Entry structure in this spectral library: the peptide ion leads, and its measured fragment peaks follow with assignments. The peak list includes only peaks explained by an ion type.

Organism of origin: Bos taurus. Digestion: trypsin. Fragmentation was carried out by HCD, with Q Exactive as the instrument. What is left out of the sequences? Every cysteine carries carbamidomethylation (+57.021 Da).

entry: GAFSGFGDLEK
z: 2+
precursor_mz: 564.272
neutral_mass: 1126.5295
mzs: [999.474, 852.407, 834.406, 765.380, 708.365, 561.290, 389.239, 147.113]
intensities: [1741, 9999, 2146, 8402, 3030, 3910, 1711, 3498]
ann: ["y_9+", "y_8+", "y_8-H2O+", "y_7+", "y_6+", "y_5+", "y_3+", "y_1+"]
Confidence in the match: 99%

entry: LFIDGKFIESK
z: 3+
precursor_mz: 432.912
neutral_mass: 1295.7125
mzs: [923.488, 808.450, 518.785, 462.245, 261.159, 234.145, 233.166, 147.113]
intensities: [3103, 1996, 2168, 2696, 2161, 3136, 9999, 5616]
ann: ["y_8+", "y_7+", "y_9++", "y_8++", "b_2+", "y_2+", "a_2+", "y_1+"]
Confidence in the match: 99%

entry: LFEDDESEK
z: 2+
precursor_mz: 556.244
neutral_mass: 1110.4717
mzs: [998.402, 851.326, 833.313, 722.285, 607.260, 492.230, 363.190, 276.156, 261.159, 233.165, 147.113]
intensities: [5141, 9999, 1977, 2702, 991, 901, 1337, 628, 2076, 7758, 1982]
ann: ["y_8+", "y_7+", "y_7-H2O+", "y_6+", "y_5+", "y_4+", "y_3+", "y_2+", "b_2+", "a_2+", "y_1+"]
Confidence in the match: 99%